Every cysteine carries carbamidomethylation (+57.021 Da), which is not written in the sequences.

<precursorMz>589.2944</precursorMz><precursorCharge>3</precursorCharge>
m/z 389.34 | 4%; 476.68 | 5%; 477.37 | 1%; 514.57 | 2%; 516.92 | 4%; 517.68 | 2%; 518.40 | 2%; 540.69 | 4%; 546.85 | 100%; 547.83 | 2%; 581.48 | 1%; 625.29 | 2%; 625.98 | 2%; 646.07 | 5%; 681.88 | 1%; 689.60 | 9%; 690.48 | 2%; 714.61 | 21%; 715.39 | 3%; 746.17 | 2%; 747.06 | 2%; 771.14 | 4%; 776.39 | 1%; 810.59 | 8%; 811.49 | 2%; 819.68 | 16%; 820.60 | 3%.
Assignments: y3 at 389.34, y12^3 at 476.68, y9^2 at 516.92, y14^3 at 546.85, y11^2 at 646.07, b13^2 at 689.60, y12^2 at 714.61, b14^2 at 746.17, y13^2 at 771.14, b15^2 or y14-H2O^2 at 810.59, y14^2 at 819.68
Likeliest peptide: GAPLHEESGREVDIEK
Reliability: high, 99%
Calculated mass: 1764.8642 Da | Precursor error: -1.6 ppm | Explained intensity: 85% | Bond coverage: 7 of 15 | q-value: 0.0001

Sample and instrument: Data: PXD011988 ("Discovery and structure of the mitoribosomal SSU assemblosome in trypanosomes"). The sample material stems from Trypanosoma brucei brucei TREU927. Experimental condition: strain: TREU927; material: affinity-purified mitoribosomal small subunit assembly intermediate. The proteins were cleaved with trypsin. Spectrometer: LTQ Orbitrap Elite. Expect fragment mass errors of up to 0.5 m/z.